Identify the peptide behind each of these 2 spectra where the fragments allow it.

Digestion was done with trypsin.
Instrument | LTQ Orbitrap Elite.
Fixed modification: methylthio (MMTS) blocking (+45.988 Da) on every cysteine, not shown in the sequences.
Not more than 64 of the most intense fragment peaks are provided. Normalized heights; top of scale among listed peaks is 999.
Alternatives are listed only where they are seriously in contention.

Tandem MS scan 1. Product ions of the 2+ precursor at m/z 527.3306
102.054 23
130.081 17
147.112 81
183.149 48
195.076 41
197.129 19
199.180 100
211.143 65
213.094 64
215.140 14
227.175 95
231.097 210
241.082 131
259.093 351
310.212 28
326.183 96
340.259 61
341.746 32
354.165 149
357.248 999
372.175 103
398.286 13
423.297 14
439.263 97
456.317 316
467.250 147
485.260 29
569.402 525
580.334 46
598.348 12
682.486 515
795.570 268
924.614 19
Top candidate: EEIILVPLK 0.50; alternatively EEIILVPIK 0.50
These differ only by I and L, which have the same mass.
Ions assigned (best match):
ion	m/z
a1	102.054
y1	147.112
internal PL-CO	183.149
internal VP	197.129
internal II-CO	199.180
internal PL	211.143
internal II	227.175
a2	231.097
b2-H2O	241.082
b2	259.093
internal LVP	310.212
internal IIL	340.259
y6(2+)	341.746
b3-H2O	354.165
y3	357.248
b3	372.175
y7(2+)	398.286
internal ILVP	423.297
y4	456.317
b4-H2O	467.250
b4	485.260
y5	569.402
b5-H2O	580.334
b5	598.348
y6	682.486
y7	795.570
y8	924.614

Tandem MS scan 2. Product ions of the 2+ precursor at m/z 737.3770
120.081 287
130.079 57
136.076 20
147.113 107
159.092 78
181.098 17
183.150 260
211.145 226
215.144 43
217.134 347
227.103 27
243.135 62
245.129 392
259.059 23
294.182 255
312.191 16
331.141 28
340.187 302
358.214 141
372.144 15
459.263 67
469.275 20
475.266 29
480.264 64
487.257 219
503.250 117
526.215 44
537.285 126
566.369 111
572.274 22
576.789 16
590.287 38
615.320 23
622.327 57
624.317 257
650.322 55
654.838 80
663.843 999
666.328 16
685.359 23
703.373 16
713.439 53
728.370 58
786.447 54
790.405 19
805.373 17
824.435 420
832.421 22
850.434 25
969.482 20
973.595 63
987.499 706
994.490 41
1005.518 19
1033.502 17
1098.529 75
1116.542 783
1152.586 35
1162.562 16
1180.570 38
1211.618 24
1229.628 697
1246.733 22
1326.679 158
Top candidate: FPLEYSISGWFK 0.50; alternatively FPLEYSLSGWFK 0.50
These differ only by I and L, which have the same mass.
Ions assigned (best match):
ion	m/z
immonium F	120.081
immonium Y	136.076
y1	147.113
immonium W	159.092
internal PL-CO	183.150
internal PL	211.145
a2	217.134
internal LE	243.135
b2	245.129
y2	294.182
internal SGW	331.141
internal PLE	340.187
b3	358.214
a4	459.263
y3	480.264
b4	487.257
internal PLEY	503.250
y4	537.285
internal PLEYS	590.287
y10(2+)	615.320
a5	622.327
y5	624.317
b5	650.322
y11-H2O(2+)	654.838
y11(2+)	663.843
internal PLEYSI	703.373
precursor-H2O(2+)	728.370
y7	824.435
b7-H2O	832.421
b7	850.434
y8-H2O	969.482
y8	987.499
b9	994.490
y9-H2O	1098.529
y9	1116.542
a10	1152.586
b10-H2O	1162.562
b10	1180.570
y10-H2O	1211.618
y10	1229.628
y11	1326.679